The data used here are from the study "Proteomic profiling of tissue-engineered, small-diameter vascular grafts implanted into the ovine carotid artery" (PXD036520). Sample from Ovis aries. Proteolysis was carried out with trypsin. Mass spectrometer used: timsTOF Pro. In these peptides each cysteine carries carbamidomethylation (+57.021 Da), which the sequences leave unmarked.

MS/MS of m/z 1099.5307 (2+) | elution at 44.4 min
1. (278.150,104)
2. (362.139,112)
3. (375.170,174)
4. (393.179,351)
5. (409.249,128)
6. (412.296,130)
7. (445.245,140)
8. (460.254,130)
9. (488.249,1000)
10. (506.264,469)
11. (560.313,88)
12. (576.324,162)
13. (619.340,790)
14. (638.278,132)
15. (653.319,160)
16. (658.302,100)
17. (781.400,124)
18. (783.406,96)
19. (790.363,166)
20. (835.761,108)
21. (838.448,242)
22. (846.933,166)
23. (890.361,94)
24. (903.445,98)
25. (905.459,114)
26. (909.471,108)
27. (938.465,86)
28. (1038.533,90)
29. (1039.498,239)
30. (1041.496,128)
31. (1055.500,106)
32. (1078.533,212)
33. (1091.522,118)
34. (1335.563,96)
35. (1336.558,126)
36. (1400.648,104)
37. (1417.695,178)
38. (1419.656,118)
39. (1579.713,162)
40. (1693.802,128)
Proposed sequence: (carb)-YVSLIYTNYEAGKEDYVK
Confidence: 40%
Other candidates: another sequence or form (60%)
Precursor neutral mass: 2197.047 Da
Matched peaks:
b4-18	488.249
b5	619.340
b4	506.264
b3	393.179
b3-18	375.170
y13^2	790.363
y13	1579.713
y5	653.319
y3	409.249
y6	781.400
y8	909.471
a2	278.150
b12-17	1400.648
y11^2	658.302
y15^2	903.445
y16-17^2	938.465